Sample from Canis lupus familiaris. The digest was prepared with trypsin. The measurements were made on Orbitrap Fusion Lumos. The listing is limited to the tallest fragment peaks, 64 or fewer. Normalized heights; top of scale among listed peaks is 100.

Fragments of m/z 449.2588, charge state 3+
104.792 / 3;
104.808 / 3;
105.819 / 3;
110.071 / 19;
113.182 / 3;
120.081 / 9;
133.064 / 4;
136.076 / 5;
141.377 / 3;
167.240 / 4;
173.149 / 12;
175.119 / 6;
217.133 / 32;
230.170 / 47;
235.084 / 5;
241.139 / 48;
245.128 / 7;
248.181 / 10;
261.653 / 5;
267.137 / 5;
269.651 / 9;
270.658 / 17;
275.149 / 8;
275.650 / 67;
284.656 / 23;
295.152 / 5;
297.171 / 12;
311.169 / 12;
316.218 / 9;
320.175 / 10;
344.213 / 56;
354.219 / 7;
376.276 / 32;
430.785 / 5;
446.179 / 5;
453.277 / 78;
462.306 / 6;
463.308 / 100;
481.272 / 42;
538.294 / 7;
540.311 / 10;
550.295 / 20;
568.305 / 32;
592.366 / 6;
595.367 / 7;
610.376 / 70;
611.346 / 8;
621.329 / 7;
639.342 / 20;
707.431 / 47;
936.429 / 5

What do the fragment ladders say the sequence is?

From precursor m/z 449.2588 and charge 3+, the neutral mass comes to 1344.755 Da.

y ladder, starting at 19.018 for water plus a proton, read from the C-terminus:
y1 376.276: +357.258 = K(+229.16)
y2 463.308: +87.032 = S
y3 610.376: +147.068 = F
y4 707.431: +97.055 = P
What is left from the last y ion to MH+: 638.33 = an unassigned stretch

b series read N-terminus first; origin at a proton (1.007):
b1 344.213: +343.206 = N with the terminal +229.16
b2 481.272: +137.059 = H
b3 568.305: +87.033 = S
b4 639.342: +71.037 = A

For the matched peptide, [TMT6plex]-NHSAPFSK[TMT6plex], the calculated mass is 1344.756 Da.

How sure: 0.99
Explained peaks: 376.276 y(1), 463.308 y(2), 610.376 y(3), 707.431 y(4), 354.219 y(4)(2+), 344.213 b(1), 481.272 b(2), 241.139 b(2)(2+), 568.305 b(3), 284.656 b(3)(2+), 639.342 b(4), 320.175 b(4)(2+), 592.366 y(3)-H2O, 550.295 b(3)-H2O, 275.650 b(3)-H2O(2+), 621.329 b(4)-H2O, 311.169 b(4)-H2O(2+), 316.218 a(1), 453.277 a(2), 540.311 a(3), 611.346 a(4), 217.133 internal-PF-CO, 245.128 internal-PF, 110.071 H immonium, 120.081 F immonium, 230.170 whole tag